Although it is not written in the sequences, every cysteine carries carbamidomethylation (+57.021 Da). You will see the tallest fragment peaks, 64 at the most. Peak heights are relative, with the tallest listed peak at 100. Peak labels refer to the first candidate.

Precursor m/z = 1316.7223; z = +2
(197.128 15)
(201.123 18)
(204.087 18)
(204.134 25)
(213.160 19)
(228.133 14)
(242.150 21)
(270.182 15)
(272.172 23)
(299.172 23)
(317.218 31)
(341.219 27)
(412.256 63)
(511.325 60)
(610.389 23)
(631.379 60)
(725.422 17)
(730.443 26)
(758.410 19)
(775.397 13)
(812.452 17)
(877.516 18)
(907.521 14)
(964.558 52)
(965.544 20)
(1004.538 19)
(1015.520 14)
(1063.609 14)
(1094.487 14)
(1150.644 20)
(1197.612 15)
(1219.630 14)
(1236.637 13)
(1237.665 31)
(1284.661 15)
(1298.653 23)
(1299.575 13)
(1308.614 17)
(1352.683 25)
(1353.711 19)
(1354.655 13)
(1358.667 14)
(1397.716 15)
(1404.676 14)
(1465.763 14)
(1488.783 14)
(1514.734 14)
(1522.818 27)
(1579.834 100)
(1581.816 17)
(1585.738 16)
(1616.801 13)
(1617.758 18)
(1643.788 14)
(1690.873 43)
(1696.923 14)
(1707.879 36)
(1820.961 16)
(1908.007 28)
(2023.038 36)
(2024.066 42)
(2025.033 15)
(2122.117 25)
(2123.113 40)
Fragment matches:
204.134,y2 +GK
317.218,y3 +L
631.379,y6 +SQV
730.443,y7 +V
877.516,y8 +F
964.558,y9 +S
1063.609,y10 +V
1150.644,y11 +S
1237.665,y12 +S
1352.683,y13 +D
1522.818,y15 +GL
1579.834,y16 +G
1707.879,y17 +Q
1820.961,y18 +L
1908.007,y19 +S
2023.038,y20 +D
2122.117,y21 +V
213.160,b2 +VL
341.219,b3 +Q
412.256,b4 +A
511.325,b5 +V
610.389,b6 +V
725.422,b7 +D
812.452,b8 +S
1690.873,y17-NH3
907.521,b9-H2O
201.123,internal SL
228.133,internal QV
242.150,internal LQ
270.182,internal AVV
299.172,internal QAV
2123.113,y21 13C
Proposed peptides:
1. VLQAVVDSLQGGLDSSVSFVSQVLGK, 0.99
Modified residues: none | Elemental formula: C116H194N30O39 | Theoretical neutral mass: 2631.4119 Da | Error: +6.9 ppm | Cleavages seen: 20 of 25 | Source protein: Telomere length regulation protein TEL2 homolog (TELO2, Q9Y4R8) | Species: Homo sapiens

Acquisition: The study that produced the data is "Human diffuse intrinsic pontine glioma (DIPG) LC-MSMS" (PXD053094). Organism(s): Homo sapiens. Recorded for this sample: material: anti-Flag immunoprecipitate from whole-cell lysate; extract: Flag affinity pull-down, SDS-PAGE gel bands. Cleavage enzyme: trypsin. The peptide ions were fragmented by HCD; the mass spectrometer was Q Exactive HF.